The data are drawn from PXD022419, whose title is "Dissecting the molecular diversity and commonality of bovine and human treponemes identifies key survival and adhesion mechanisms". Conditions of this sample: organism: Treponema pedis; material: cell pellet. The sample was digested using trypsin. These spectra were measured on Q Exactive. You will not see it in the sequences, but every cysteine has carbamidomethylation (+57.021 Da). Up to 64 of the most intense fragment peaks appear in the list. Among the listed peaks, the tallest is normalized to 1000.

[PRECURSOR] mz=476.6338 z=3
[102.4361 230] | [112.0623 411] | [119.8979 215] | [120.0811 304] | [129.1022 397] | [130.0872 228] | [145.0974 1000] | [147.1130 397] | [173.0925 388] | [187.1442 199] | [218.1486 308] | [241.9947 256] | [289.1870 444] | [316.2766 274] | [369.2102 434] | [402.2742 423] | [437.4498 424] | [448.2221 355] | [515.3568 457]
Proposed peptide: TALTILSNVLLAAK
Chance of being right: 90%
Next best: none in contention
Chemical formula: C65H118N16O19
Error: +2.6 ppm
Observed mass: 1426.880 Da
Peak labels:
129.10: y1-H2O
130.09: y1-NH3
145.10: y3++
147.11: y1
173.09: b2
218.15: y2
289.19: y3
369.21: b4-H2O
402.27: y4
515.36: y5